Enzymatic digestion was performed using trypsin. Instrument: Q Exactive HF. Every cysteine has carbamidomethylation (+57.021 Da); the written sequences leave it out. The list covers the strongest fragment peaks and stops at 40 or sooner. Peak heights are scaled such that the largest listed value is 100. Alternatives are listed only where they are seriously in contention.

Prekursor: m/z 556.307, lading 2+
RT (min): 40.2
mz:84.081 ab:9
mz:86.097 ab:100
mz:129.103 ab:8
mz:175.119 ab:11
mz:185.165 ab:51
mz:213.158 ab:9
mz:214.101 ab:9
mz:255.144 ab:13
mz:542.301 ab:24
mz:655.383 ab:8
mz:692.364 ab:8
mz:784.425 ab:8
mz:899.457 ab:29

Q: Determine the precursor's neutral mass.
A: Take the m/z, subtract 1.00728, multiply what remains by 2, and you get 1110.599 Da.

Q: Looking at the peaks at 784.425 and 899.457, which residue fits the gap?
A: The distance between the peaks is 115.032, which fits the residue mass of aspartate (D), 115.027.

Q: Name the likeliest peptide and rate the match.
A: VIDELAAQPR [99%]

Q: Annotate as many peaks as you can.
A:
86.097  immonium L/I
175.119  y1
185.165  a2
213.158  b2
255.144  y2-NH3
542.301  y5
655.383  y6
784.425  y7
899.457  y8

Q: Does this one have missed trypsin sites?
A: None present.

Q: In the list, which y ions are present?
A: y1, y5, y6, y7 and y8.

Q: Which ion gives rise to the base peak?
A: The signal at m/z 86.097 corresponds to immonium L/I, namely the immonium ion of leucine or isoleucine.

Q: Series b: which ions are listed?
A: b2.